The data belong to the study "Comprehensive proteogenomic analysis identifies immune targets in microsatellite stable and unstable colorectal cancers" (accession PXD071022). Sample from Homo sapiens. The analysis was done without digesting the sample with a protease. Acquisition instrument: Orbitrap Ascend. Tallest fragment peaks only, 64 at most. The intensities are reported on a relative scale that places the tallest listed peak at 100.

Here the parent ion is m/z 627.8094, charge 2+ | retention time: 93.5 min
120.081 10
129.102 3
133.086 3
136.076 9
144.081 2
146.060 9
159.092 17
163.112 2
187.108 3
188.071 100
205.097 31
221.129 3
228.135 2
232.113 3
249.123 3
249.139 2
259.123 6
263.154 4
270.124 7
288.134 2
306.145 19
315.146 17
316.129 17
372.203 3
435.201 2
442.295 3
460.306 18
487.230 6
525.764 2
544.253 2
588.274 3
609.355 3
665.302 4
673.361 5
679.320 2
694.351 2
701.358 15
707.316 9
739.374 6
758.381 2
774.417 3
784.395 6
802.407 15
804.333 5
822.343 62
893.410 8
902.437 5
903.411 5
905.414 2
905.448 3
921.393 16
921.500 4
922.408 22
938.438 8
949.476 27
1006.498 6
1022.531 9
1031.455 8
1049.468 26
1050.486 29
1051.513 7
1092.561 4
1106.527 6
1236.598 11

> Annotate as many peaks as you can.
{"y1": 205.097, "y2": 306.145, "b5(2+)": 259.123, "b6": 588.274, "b7": 701.358, "b8": 802.407, "b9": 949.476, "b10(2+)": 525.764, "y2-18": 288.134, "y3-18": 435.201, "b8-18": 784.395, "a7": 673.361, "a8": 774.417, "imm(F)": 120.081, "imm(W)": 159.092}

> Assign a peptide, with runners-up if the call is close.
SSREGAITFTW
Estimated confidence: confident, 99%
Next best: none close
Probable co-eluting peptide: KGWDGYDVQW (2+, m/z 627.28): b3 372.203, b4 487.230, b5 544.253, b6 707.316, b7 822.343, b9 1049.468